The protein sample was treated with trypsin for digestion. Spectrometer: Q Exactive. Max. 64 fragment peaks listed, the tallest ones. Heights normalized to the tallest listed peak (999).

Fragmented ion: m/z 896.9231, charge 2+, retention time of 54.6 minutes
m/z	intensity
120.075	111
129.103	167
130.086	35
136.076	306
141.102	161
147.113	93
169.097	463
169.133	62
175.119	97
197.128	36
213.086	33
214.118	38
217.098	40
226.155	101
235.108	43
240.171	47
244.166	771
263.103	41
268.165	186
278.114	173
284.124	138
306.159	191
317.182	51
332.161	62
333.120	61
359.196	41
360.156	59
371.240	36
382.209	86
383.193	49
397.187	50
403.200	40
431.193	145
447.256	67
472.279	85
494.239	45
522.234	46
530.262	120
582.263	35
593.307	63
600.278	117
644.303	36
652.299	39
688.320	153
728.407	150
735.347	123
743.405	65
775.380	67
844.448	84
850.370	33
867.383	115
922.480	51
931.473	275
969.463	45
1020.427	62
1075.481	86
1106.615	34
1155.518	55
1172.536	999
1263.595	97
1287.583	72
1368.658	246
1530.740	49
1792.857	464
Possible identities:
- GGYFPVPPQDSVQDMR (prob. 99%)
Calculated monoisotopic mass: 1791.8250 Da | Share of listed intensity explained: 30% | Precursor neutral mass: 1791.832 Da
Labelled peaks: 136.076 immonium Y, 175.119 y1, 278.114 b3, 306.159 y2, 494.239 a5, 522.234 b5, 735.347 y6, 850.370 y7, 1075.481 y9, 1155.518 y10-NH3, 1172.536 y10, 1368.658 y12